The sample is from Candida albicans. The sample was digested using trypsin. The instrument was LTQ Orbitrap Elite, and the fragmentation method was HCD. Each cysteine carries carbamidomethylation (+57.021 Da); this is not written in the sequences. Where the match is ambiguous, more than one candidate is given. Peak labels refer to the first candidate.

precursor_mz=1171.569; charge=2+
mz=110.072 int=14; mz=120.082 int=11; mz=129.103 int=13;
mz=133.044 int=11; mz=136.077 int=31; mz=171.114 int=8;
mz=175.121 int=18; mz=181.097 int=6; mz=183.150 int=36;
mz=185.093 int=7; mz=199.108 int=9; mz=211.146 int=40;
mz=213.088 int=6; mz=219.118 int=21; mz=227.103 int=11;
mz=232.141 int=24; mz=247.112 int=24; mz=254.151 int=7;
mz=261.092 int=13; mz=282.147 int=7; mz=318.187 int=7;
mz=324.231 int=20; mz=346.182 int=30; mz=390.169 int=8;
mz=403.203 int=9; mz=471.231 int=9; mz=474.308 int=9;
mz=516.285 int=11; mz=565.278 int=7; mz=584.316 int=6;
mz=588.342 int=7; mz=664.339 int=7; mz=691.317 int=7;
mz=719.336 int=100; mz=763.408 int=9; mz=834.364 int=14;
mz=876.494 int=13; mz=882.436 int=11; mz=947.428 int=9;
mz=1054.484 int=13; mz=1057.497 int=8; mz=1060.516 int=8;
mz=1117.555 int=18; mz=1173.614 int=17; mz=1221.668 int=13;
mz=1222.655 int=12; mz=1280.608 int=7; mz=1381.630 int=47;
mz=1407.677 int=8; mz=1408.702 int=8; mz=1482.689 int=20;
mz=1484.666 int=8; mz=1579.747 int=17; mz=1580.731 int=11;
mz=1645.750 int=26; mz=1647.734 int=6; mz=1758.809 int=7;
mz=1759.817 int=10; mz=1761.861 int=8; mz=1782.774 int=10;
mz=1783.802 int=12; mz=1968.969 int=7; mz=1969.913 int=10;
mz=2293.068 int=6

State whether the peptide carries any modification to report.
Modifications to report: none.

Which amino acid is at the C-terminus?
Arginine, R.

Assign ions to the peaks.
y1 = 175.121 | y8 = 882.436 | y10 = 1054.484 | y13 = 1381.630 | y13++ = 691.317 | y14 = 1482.689 | y15 = 1645.750 | y16 = 1758.809 | y18 = 1968.969 | b2 = 261.092 | b4 = 471.231 | b5 = 584.316 | a3 = 346.182 | internal LPI = 324.231 | internal PIIYT = 588.342 | Y immonium = 136.077 | y16 isotope = 1759.817

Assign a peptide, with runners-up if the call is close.
1. EMLPIIYTPTEGDAIASYSDR	0.98